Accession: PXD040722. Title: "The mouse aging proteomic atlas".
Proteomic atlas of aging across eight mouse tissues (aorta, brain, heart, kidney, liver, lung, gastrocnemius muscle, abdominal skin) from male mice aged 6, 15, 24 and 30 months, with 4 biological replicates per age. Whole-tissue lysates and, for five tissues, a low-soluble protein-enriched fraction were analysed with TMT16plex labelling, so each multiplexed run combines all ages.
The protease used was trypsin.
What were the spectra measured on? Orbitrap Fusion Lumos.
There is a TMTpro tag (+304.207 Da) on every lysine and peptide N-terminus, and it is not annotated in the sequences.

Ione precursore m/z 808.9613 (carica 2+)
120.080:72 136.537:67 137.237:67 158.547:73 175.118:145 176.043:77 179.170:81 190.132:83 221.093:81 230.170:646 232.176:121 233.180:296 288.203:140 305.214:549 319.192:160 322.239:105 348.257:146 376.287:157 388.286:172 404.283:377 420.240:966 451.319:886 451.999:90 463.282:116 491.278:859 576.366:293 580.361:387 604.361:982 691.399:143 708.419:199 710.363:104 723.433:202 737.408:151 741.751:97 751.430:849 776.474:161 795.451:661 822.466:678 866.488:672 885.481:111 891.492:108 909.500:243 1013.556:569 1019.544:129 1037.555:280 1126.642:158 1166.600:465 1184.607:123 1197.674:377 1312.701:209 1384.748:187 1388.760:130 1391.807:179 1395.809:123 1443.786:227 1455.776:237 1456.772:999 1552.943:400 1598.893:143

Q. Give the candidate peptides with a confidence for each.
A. DALFASQEK
Match probability: 99%

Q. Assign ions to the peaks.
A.
120.08 → immonium F
305.21 → intact tag
420.24 → b1
451.32 → y1
463.28 → a2
491.28 → b2
576.37 → a3
580.36 → y2
604.36 → b3
691.40 → y3-NH3
708.42 → y3
723.43 → a4
751.43 → b4
795.45 → y4
822.47 → b5
866.49 → y5
891.49 → b6-H2O
909.50 → b6
1013.56 → y6
1019.54 → b7-H2O
1037.56 → b7
1126.64 → y7
1166.60 → b8
1197.67 → y8

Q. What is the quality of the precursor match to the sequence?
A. The theoretical m/z is 808.9606, which gives an error of +0.9 ppm.

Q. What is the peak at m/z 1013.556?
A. Peak m/z 1013.556 -> y6: the last 6 residues (FASQEK), charge 1+.

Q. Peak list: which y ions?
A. y1, y2, y3, y4, y5, y6, y7 and y8.